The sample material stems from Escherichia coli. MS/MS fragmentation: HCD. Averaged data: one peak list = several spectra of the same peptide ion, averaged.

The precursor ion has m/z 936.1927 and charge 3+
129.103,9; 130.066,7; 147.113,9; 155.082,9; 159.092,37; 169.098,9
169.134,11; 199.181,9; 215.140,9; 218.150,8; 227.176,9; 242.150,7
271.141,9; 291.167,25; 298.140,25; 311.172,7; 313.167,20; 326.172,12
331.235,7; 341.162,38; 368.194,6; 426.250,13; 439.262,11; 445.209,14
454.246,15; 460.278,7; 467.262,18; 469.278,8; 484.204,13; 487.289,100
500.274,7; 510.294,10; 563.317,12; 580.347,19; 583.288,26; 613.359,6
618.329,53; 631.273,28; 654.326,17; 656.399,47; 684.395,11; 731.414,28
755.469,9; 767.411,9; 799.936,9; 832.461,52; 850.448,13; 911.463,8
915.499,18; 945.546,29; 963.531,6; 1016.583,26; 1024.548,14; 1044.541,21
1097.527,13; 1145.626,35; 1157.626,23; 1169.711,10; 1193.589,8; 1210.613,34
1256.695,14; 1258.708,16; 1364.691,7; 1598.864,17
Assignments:
m/z 147.113: y1
m/z 218.150: y2
m/z 331.235: y3
m/z 460.278: y4
m/z 656.399: y6
m/z 755.469: y7
m/z 915.499: y8
m/z 1044.541: y9
m/z 1157.626: y10
m/z 1256.695: y11
m/z 227.176: b2
m/z 500.274: b5
m/z 613.359: b6
m/z 684.395: b7
m/z 129.103: y1-H2O
m/z 199.181: a2
m/z 271.141: internal AAGA
m/z 326.172: internal PVE
m/z 439.262: internal PVEL
m/z 510.294: internal PVELA
Rank 1: LLSDALALEAAGAQLLVLEC(+57.02)VPVELAK
Confidence in the match: 0.99
PTMs: carbamidomethylation on C20; Elemental formula: C126H216N30O39S; Matched intensity: 23%; Bonds covered: 14 of 26; Order not fixed by the main ion series: S3-A5, L8-L16, P22-V23